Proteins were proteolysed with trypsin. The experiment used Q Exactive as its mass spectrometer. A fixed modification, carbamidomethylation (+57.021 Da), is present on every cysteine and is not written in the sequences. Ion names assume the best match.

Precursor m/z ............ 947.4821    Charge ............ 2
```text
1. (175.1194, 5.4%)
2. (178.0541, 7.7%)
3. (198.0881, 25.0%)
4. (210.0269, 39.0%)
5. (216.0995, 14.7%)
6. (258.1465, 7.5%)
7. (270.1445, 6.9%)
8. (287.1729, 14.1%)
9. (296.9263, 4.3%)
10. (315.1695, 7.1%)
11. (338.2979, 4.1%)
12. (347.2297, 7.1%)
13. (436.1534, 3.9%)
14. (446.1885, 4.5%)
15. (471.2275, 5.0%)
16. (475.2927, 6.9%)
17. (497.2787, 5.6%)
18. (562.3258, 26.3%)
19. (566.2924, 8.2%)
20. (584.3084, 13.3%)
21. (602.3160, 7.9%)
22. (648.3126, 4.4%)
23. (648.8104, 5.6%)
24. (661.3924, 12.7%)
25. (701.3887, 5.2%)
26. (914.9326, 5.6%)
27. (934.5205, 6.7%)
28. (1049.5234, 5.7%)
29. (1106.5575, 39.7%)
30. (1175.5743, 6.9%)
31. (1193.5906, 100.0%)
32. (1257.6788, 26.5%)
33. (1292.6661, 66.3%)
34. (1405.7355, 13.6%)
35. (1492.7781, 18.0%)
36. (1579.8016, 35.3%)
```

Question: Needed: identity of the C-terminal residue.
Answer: Lysine [K].

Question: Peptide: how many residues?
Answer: The peptide has 20 residues.

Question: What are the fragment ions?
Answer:
m/z 347.23: y3 +SLK
m/z 475.29: y5 +GA
m/z 562.33: y6 +S
m/z 661.39: y7 +V
m/z 934.52: y9 +CI
m/z 1049.52: y10 +D
m/z 1106.56: y11 +G
m/z 1193.59: y12 +S
m/z 1292.67: y13 +V
m/z 1405.74: y14 +L
m/z 1492.78: y15 +S
m/z 1579.80: y16 +S
m/z 216.10: b3 +GSA
m/z 315.17: b4 +V
m/z 602.32: b7 +SSL
m/z 701.39: b8 +V
m/z 1175.57: y12-18
m/z 198.09: b3-18
m/z 471.23: b6-18
m/z 584.31: b7-18
m/z 287.17: a4
m/z 258.15: SAV internal

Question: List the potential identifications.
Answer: GSAVSSLVSGDCIVSGASLK
Confidence in the match: 99%